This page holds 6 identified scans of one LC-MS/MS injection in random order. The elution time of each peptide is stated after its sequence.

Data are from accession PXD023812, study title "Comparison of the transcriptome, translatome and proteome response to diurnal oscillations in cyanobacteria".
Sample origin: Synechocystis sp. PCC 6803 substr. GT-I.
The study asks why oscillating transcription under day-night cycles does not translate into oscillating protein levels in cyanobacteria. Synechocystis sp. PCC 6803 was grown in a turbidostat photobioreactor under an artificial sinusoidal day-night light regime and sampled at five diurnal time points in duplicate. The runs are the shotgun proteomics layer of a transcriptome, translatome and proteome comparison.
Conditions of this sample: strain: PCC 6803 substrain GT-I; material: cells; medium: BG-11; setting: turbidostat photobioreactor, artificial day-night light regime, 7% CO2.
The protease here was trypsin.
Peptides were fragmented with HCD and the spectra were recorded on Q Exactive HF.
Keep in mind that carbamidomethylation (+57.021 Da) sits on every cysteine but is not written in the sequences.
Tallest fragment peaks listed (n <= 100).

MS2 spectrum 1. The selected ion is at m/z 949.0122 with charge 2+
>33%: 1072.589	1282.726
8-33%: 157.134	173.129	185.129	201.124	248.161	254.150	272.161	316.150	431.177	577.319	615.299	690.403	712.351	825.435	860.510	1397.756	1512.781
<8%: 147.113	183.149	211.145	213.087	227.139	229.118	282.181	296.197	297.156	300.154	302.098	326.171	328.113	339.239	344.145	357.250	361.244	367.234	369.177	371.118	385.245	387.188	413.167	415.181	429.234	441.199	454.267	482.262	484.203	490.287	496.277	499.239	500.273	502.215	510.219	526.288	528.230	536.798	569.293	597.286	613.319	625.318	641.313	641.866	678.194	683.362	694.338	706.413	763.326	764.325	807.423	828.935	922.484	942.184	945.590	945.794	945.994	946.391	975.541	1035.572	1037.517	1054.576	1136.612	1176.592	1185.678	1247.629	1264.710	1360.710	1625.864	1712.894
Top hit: ALSLDDPLPDGLLSEITK
Confidence: 0.99
Annotation: 1072.589 y10, 1282.726 y12, 272.161 b3, 1512.781 y14, 431.177 int. SLDD, 860.510 y8, 185.129 b2, 1397.756 y13, 201.124 int. LS, 254.150 b3-H2O, 157.134 a2, 825.435 b8, 173.129 int. LS-CO, 577.319 y5, 316.150 int. SLD, 712.351 b7, 690.403 y6, 615.299 b6, 248.161 y2, 367.234 b4-H2O, 536.798 y10^2, 1185.678 y11, 500.273 b5, 597.286 b6-H2O, 183.149 int. PL-CO, 211.145 int. PL, 1712.894 y16, 694.338 b7-H2O, 1054.576 y10-H2O, 975.541 y9, 482.262 b5-H2O, 361.244 y3, 807.423 b8-H2O, 441.199 int. LDDP, 641.866 y12^2, 496.277 int. PDGLL, 1264.710 y12-H2O, 147.113 y1, 490.287 y4, 344.145 int. LDD, 326.171 int. DPL, 357.250 a4, 922.484 b9, 429.234 int. LSLD, 1625.864 y15, 385.245 b4, 328.113 int. DDP, 213.087 int. DP, 229.118 int. LD, 1037.517 b10
tR = 67.1 min

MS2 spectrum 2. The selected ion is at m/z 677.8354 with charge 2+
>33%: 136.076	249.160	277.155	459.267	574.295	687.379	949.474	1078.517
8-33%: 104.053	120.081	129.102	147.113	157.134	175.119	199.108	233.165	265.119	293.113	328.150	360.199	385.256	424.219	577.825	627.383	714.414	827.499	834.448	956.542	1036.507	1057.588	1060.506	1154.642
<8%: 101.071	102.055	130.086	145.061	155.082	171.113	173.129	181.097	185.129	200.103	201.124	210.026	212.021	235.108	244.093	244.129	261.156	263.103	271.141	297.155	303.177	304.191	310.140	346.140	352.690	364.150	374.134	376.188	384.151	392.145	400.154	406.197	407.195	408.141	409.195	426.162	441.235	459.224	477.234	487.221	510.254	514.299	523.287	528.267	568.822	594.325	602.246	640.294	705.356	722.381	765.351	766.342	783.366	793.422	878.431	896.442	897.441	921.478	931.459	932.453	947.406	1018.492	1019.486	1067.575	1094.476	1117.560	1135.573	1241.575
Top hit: LYEN[Deamidated]FIDVGQR
Confidence: 0.99
Annotation: 249.160 a2, 136.076 imm(Y), 1078.517 y9, 949.474 y8, 277.155 b2, 687.379 y6, 459.267 y4, 574.295 y5, 834.448 y7, 360.199 y3, 1060.506 y9-H2O, 120.081 imm(F), 175.119 y1, 293.113 int. YE, 265.119 int. YE-CO, 1241.575 y10, 374.134 int. EN[Deamidated]F-H2O, 932.453 y8-NH3, 102.055 imm(E), 235.108 int. N[Deamidated]F-CO, 406.197 b3, 263.103 int. N[Deamidated]F, 376.188 int. N[Deamidated]FI, 392.145 int. EN[Deamidated]F, 303.177 y2, 101.071 imm(Q), 931.459 y8-H2O, 408.141 int. YEN[Deamidated]
tR = 47.8 min

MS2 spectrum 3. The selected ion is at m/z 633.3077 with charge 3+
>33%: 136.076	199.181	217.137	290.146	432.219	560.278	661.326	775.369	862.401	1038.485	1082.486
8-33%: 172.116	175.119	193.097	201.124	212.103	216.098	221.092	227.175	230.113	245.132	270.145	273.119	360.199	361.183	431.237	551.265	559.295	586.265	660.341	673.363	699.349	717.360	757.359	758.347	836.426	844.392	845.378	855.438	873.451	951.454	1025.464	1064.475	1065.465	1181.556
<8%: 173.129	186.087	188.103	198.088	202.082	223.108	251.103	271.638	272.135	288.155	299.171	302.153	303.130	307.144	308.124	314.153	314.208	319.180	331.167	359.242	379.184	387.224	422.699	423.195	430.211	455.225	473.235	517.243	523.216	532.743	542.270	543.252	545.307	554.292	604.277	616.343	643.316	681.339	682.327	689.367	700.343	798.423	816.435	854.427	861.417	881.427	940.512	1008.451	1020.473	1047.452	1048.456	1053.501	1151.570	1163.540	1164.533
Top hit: MLGQSSLVGYSNTQAAN[Deamidated]R
Confidence: 0.99
Annotation: 136.076 imm(Y), 217.137 a2, 862.401 y8, 1082.486 y10, 432.219 y4, 775.369 y7, 560.278 y5, 290.146 y2, 661.326 y6, 245.132 b2, 175.119 y1, 361.183 y3, 1065.465 y10-NH3, 193.097 int. GY-CO, 1064.475 y10-H2O, 845.378 y8-NH3, 844.392 y8-H2O, 717.360 b7, 873.451 b9, 758.347 y7-NH3, 212.103 int. TQ-H2O, 699.349 b7-H2O, 1025.464 y9, 855.438 b9-H2O, 201.124 int. SL, 270.145 int. SSL-H2O, 221.092 int. GY, 586.265 b6-H2O, 757.359 y7-H2O, 216.098 int. QS, 230.113 int. TQ, 273.119 y2-NH3, 1181.556 y11, 288.155 int. SSL, 543.252 y5-NH3, 604.277 b6, 302.153 b3, 1164.533 y11-NH3, 1163.540 y11-H2O, 186.087 int. GQ, 299.171 int. LGQ, 202.082 int. SN, 430.211 b4, 173.129 int. SL-CO, 272.135 y2-H2O, 422.699 y8-H2O^2, 816.435 b8, 223.108 int. YS-CO, 798.423 b8-H2O, 379.184 y7-H2O^2, 689.367 a7, 303.130 int. QSS, 682.327 y13-H2O^2, 387.224 int. SSLV, 331.167 y6^2, 198.088 int. QS-H2O, 251.103 int. YS, 643.316 y6-H2O, 517.243 b5, 423.195 y8-NH3^2, 532.743 y10-H2O^2, 188.103 int. QS-CO, 308.124 int. GYS
tR = 38.4 min

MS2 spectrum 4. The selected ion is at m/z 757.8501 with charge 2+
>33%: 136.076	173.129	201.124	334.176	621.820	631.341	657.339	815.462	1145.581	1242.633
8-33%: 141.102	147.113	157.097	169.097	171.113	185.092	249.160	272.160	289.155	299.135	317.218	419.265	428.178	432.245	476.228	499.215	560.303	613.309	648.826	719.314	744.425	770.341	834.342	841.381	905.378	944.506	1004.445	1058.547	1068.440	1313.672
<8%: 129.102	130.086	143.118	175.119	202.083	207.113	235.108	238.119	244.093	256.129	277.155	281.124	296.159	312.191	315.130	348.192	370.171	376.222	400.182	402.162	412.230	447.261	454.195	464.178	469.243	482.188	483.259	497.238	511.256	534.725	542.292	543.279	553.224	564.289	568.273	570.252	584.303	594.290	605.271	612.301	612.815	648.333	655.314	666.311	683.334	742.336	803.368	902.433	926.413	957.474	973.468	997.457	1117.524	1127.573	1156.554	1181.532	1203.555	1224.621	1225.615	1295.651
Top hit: VAYIYAN[Deamidated]NEPM[Oxidation]GR
Confidence: 0.95
Annotation: 136.076 imm(Y), 334.176 b3, 1068.440 y9, 905.378 y8, 834.342 y7, 1004.445 y9-CH4SO, 841.381 y8-CH4SO, 171.113 b2, 770.341 y7-CH4SO, 476.228 y4, 719.314 y6, 419.265 a4, 655.314 y6-CH4SO, 1181.532 y10, 447.261 b4, 1117.524 y10-CH4SO, 143.118 a2, 412.230 y4-CH4SO, 605.271 y5, 534.725 y9^2, 175.119 y1
tR = 32.6 min

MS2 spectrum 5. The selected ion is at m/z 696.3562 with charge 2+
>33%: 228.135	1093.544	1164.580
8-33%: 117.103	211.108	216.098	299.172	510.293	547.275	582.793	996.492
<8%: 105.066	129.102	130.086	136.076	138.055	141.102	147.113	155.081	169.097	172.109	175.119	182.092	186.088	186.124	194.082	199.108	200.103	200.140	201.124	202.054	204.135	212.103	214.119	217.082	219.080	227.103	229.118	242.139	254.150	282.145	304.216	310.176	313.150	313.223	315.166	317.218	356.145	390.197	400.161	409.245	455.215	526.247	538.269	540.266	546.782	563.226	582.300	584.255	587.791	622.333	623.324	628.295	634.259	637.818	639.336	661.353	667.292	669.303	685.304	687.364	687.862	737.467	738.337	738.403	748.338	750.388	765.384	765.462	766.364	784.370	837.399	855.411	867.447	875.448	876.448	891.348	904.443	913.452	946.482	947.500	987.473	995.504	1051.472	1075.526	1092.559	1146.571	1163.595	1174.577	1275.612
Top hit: VQAPEQ[Deamidated]VETVYK
Confidence: 0.99
Annotation: 228.135 b2, 1093.544 y9, 1164.580 y10, 299.172 b3, 547.275 y9^2, 211.108 b2-NH3, 996.492 y8, 582.793 y10^2, 510.293 y4, 867.447 y7, 147.113 y1, 310.176 y2, 639.336 y5, 227.103 int. PE, 356.145 int. PEQ[Deamidated], 738.403 y6, 200.140 a2, 584.255 int. PEQ[Deamidated]VE, 637.818 y11-H2O^2, 200.103 int. QA, 455.215 int. PEQ[Deamidated]V, 129.102 y1-H2O, 1075.526 y9-H2O, 685.304 int. PEQ[Deamidated]VET, 136.076 imm(Y), 1275.612 y11-NH3, 282.145 b3-NH3, 172.109 int. QA-CO, 169.097 int. AP, 141.102 int. AP-CO, 199.108 int. PE-CO, 130.086 y1-NH3, 201.124 int. TV, 538.269 y9-H2O^2, 409.245 y3, 1146.571 y10-H2O, 229.118 int. Q[Deamidated]V
tR = 33.1 min

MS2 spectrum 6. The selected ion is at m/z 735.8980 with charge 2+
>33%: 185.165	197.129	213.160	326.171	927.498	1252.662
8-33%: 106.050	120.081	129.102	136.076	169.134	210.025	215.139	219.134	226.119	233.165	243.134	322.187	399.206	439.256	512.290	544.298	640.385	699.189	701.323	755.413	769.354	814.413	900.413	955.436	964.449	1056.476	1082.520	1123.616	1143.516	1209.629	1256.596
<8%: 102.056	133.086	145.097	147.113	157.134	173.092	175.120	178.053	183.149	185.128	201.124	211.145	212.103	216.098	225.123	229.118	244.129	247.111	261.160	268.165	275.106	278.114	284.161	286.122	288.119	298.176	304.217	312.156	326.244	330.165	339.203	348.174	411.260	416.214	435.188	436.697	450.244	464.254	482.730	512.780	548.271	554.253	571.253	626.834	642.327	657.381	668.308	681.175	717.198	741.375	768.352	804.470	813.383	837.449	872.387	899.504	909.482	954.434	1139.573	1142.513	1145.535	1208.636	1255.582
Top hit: TADKPGMIIPVEIS
Confidence: 0.99
Annotation: 927.498 b9, 326.171 int. PVE, 1252.662 b12, 814.413 b8, 544.298 y5, 439.256 int. IPVE, 219.134 y2, 399.206 int. PGMI, 512.290 int. PGMII, 1123.616 b11, 106.050 y1, 701.323 b7, 899.504 a9, 464.254 b9^2, 201.124 y2-H2O, 348.174 y3, 330.165 y3-H2O, 512.780 b10^2, 288.119 b3, 173.092 b2, 145.097 a2, 102.056 imm(E), 909.482 b9-H2O, 286.122 int. PGM, 416.214 b4, 657.381 y6, 626.834 b12^2
tR = 51.4 min